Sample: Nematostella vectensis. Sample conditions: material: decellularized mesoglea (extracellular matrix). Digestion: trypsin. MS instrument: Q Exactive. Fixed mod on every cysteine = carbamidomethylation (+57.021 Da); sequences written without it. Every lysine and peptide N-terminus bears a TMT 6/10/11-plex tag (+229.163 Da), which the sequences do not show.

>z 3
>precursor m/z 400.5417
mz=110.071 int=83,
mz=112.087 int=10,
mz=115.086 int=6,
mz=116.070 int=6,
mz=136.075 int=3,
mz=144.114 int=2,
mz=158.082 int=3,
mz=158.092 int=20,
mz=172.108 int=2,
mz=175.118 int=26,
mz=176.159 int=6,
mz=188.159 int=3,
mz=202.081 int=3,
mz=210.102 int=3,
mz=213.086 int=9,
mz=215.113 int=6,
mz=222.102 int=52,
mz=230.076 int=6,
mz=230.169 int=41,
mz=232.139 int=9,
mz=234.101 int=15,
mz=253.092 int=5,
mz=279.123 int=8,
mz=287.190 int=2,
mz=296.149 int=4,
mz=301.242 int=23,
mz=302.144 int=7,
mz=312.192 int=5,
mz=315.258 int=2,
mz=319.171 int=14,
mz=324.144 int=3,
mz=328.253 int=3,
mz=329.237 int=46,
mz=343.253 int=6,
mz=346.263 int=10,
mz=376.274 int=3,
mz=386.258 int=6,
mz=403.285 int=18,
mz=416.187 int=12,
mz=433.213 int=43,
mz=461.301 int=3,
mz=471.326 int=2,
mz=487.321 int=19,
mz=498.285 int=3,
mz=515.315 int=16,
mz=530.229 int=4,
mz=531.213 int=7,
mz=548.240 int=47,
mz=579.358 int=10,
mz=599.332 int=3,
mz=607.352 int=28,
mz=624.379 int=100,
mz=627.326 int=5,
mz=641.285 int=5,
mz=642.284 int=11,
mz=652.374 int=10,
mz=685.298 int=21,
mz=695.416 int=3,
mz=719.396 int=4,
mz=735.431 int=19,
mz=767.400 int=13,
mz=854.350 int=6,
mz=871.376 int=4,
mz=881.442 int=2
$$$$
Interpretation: VWHDNSGR [99%]
Calculated monoisotopic mass: 1198.6046 Da
Bond coverage: 7 of 7
Source protein: Uncharacterized protein (NEMVEDRAFT_v1g83556, A7RIZ8)
Position in protein: 182-189
Measured neutral mass: 1198.603 Da
Order not shown by the fragments: none
Fragment assignments: 110.071: imm H, 112.087: imm R-NH3, 158.092: y1-NH3, 175.118: y1, 202.081: NS internal, 215.113: y2-NH3, 230.076: DN internal, 230.169: intact tag, 232.139: y2, 253.092: HD internal, 296.149: WH-CO internal, 301.242: a1, 302.144: y3-NH3, 319.171: y3, 324.144: WH internal, 329.237: b1, 416.187: y4-NH3, 433.213: y4, 487.321: a2, 515.315: b2, 530.229: y5-H2O, 531.213: y5-NH3, 548.240: y5, 624.379: a3, 652.374: b3, 685.298: y6, 767.400: b4, 854.350: y7-NH3, 871.376: y7, 881.442: b5